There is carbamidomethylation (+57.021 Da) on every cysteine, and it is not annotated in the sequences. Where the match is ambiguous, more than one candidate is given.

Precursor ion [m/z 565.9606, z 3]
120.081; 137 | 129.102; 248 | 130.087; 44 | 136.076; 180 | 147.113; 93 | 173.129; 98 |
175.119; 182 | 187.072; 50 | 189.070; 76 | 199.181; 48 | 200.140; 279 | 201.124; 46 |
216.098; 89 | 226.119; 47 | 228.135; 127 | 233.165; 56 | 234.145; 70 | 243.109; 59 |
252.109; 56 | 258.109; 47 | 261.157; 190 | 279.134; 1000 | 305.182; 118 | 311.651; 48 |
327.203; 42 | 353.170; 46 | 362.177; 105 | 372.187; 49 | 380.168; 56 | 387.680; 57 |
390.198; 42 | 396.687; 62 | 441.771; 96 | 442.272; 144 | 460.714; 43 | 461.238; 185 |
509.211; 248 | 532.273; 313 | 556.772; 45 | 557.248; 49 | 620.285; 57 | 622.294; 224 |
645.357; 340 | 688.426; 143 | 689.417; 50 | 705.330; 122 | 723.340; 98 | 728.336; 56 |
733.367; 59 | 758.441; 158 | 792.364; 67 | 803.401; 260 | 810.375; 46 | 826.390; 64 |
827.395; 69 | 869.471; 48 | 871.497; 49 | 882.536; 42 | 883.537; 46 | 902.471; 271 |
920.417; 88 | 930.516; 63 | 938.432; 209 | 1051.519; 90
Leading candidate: HNQELTSQLLAAENK
Certainty: 0.99
Theoretical neutral mass: 1694.8588 Da
Error: +0.7 ppm
Intensity explained: 43%
Cleavages seen: 13 of 14
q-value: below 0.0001
Identified fragments: y1-18 (129.102), y1-17 (130.087), y1 (147.113), b2 (252.109), y2 (261.157), b5^2 (311.651), b6-18^2 (353.170), b6^2 (362.177), y3-18 (372.187), b3 (380.168), y3 (390.198), b7-18^2 (396.687), b8-18^2 (460.714), y4 (461.238), b4 (509.211), y5 (532.273), b5 (622.294), y6 (645.357), b6-18 (705.330), b6 (723.340), y7 (758.441), b7-18 (792.364), b7 (810.375), y8-17 (869.471), b8-18 (920.417), b8 (938.432), b9 (1051.519)

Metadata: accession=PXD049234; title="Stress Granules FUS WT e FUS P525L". The sample originates from Homo sapiens. Recorded for this sample: material: stress granule immunoprecipitate; genotype: FUS wild type; treatment: anti-GFP pull-down (GFP-G3BP1); stress: sodium arsenite 0.5 mM. The protease used was trypsin. Fragment spectra were generated by HCD and measured on Orbitrap Exploris 480.